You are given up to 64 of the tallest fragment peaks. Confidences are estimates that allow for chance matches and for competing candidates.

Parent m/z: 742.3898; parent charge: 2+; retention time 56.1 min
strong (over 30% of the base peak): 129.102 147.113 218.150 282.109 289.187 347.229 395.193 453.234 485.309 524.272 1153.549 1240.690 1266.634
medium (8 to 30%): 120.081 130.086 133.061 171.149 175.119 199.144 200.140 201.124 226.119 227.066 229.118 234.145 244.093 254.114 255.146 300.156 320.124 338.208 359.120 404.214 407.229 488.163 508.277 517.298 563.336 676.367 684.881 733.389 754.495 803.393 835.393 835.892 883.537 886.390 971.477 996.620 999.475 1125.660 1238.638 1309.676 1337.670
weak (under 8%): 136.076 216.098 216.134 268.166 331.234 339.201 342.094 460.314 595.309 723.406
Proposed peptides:
#1 DQDEIQ(+0.98)RLPGLAK (prob. 0.99)
PTMs: deamidation on Q6
Formula: C63H106N18O23
Monoisotopic mass: 1482.7678 Da
Intensity explained: 48%
Protein: Lysosomal protective protein (CTSA, P10619)
Protein positions: 31-43
Taxon: Homo sapiens
Fragment ions: 129.102 y1-H2O, 130.086 y1-NH3, 147.113 y1, 200.140 y2-H2O, 201.124 y2-NH3, 216.098 a2, 218.150 y2, 227.066 b2-NH3, 244.093 b2, 268.166 internal-LPG, 331.234 y3, 339.201 internal-PGLA, 342.094 b3-NH3, 359.120 b3, 485.309 y5, 488.163 b4, 563.336 y10++, 676.367 y12-NH3++, 684.881 y12++, 733.389 parent-H2O++, 754.495 y7, 883.537 y8, 886.390 b7, 971.477 a8, 996.620 y9, 999.475 b8, 1125.660 y10, 1153.549 b10, 1238.638 a11, 1240.690 y11, 1266.634 b11, 1309.676 a12, 1337.670 b12

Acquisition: Biological source: Homo sapiens. The spectra were recorded with HCD fragmentation.